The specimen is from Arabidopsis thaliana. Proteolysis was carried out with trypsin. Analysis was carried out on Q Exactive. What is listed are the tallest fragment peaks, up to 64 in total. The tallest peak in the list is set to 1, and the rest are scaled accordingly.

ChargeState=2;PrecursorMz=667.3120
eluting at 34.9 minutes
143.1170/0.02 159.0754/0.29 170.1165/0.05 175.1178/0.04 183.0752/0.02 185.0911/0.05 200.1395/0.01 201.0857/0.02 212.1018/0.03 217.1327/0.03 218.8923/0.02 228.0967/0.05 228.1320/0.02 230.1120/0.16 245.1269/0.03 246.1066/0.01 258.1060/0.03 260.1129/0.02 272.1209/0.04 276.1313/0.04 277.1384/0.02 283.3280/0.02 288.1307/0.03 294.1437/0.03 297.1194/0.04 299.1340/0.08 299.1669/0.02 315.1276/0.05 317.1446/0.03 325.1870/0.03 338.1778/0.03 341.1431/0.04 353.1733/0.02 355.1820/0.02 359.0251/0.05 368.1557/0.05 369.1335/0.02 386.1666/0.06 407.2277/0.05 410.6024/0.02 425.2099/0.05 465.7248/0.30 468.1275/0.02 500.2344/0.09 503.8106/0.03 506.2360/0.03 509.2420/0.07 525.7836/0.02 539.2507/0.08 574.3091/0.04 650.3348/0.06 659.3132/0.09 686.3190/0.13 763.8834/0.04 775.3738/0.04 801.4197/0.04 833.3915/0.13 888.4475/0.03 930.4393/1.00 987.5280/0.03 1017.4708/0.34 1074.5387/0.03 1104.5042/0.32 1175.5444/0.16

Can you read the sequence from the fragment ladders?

At charge 2+, a precursor m/z of 667.3120 gives a neutral mass of 1332.609 Da.

y ladder from the C-terminus, baseline water + proton = 19.018:
y1 175.1178: +156.1000 = R
y2 338.1778: +163.0600 = Y
y3 425.2099: +87.0321 = S
y4 539.2507: +114.0408 = N
y5 686.3190: +147.0683 = F
y6 833.3915: +147.0725 = F
y7 930.4393: +97.0478 = P
y8 1017.4708: +87.0315 = S
y9 1104.5042: +87.0334 = S
y10 1175.5444: +71.0402 = A
Going from the last y ion to the whole peptide (MH+): 158.07 = a gap that could be A + S, or G + T

With a proton (1.007) as the starting point, the b ladder from the N-terminus reads:
b2 159.0754: +158.0681 = a gap that could be A + S, or G + T
b3 230.1120: +71.0366 = A
b4 317.1446: +87.0326 = S

The steps fix {158.0681}ASSPFFNSYR, where a mass stands for residues that they leave open.

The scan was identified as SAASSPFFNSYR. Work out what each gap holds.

Gap 158.0681 -> SA (158.069)
Its calculated mass is 1332.610 Da, and the precursor gives 1332.609.

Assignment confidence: 99%
Assigned peaks: b2 = 159.0754, y1 = 175.1178, int(SP) = 185.0911, b3-H2O = 212.1018, int(PF-CO) = 217.1327, int(ASS-H2O) = 228.0967, b3 = 230.1120, int(PF) = 245.1269, int(ASS) = 246.1066, int(SSP) = 272.1209, b4-H2O = 299.1340, b4 = 317.1446, y2 = 338.1778, b5-H2O = 386.1666, y3 = 425.2099, y7++ = 465.7248, y8-H2O++ = 500.2344, int(PFFN) = 506.2360, y8++ = 509.2420, y4 = 539.2507, y5 = 686.3190, y6 = 833.3915, y7 = 930.4393, y8 = 1017.4708, y9 = 1104.5042, y10 = 1175.5444